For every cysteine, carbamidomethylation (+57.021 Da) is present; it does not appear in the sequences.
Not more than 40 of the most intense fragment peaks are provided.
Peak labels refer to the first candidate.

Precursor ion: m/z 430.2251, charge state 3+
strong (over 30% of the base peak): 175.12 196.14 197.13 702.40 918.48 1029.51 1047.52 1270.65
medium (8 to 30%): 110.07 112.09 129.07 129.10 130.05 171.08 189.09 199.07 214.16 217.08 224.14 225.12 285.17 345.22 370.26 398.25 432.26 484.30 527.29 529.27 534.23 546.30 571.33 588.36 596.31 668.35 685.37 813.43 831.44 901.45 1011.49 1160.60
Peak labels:
175.12	y1 +R
588.36	y5
702.40	y6 +N
831.44	y7 +E
918.48	y8 +S
1047.52	y9 +E
1160.60	y10 +L
484.30	y4-NH3
571.33	y5-NH3
685.37	y6-NH3
813.43	y7-H2O
901.45	y8-NH3
1029.51	y9-H2O
224.14	b2-H2O
225.12	b2-NH3
214.16	a2
189.09	internal ES-CO
199.07	internal ES-H2O
217.08	internal ES
112.09	immonium R-NH3
Shortlist:
- QLESENSGLRR [very high]
Modified residues: none
Molecular formula: C51H89N19O20
Precursor mass error: +0.3 ppm
Bonds covered: 7 of 10
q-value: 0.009
Measured neutral mass: 1287.653 Da
Order taken from the database: S7-R10

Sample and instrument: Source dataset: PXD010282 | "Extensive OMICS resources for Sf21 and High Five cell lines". The study's record names Spodoptera frugiperda and Trichoplusia ni. Sample details: strain: Sf21; material: cells; extract: tryptic peptides, high pH reversed-phase prefractionated; method: MaxQuant Andromeda peak list, HCD FTMS. Proteolysis was carried out with trypsin. Where isotope peaks gave a fragment's charge, it was converted to its singly charged m/z.